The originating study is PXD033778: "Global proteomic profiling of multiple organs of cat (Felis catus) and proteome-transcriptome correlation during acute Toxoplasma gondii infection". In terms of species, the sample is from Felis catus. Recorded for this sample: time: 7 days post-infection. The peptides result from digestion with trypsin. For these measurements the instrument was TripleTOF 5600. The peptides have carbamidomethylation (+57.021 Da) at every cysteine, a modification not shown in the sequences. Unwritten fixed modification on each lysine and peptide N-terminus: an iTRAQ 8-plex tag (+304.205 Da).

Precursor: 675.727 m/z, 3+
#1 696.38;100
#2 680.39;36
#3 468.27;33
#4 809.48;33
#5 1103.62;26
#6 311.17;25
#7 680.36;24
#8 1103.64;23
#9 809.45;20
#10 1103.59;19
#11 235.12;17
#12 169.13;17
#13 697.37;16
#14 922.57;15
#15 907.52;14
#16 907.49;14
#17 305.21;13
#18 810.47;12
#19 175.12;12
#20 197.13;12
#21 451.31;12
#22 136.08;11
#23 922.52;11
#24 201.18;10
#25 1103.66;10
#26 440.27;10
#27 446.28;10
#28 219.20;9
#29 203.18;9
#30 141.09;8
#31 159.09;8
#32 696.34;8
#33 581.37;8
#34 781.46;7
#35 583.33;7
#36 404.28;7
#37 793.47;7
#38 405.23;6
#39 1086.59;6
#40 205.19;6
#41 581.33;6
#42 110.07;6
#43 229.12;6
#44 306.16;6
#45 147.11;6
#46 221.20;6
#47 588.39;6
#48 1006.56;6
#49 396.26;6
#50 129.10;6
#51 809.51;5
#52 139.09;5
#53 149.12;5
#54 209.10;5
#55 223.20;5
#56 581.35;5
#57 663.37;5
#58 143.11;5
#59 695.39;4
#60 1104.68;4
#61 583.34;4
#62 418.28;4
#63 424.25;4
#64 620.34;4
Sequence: YIDLIPVNLPHAVTR
Est. probability: 99%
Elemental formula: C87[13C]7H153N24[15N]O24 | Intensity explained: 56% | Bonds covered: 11 of 14 | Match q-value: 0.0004
Ion assignments: 110.07 imm(H) | 136.08 imm(Y) | 169.13 int. PV-CO | 175.12 y1+ | 197.13 int. PV | 209.10 int. HA | 229.12 int. ID | 235.12 int. PH | 306.16 int. PHA | 311.17 int. PVN | 405.23 int. PHAV | 440.27 a1+ | 446.28 y4+ | 468.27 b1+ | 581.37 b2+ | 583.33 y5+ | 663.37 y6-NH3+ | 680.39 y6+ | 696.38 b3+ | 781.46 b11-H2O++ | 793.47 y7+ | 809.48 b4+ | 907.52 y8+ | 922.57 b5+ | 1086.59 y10-NH3+ | 1103.64 y10+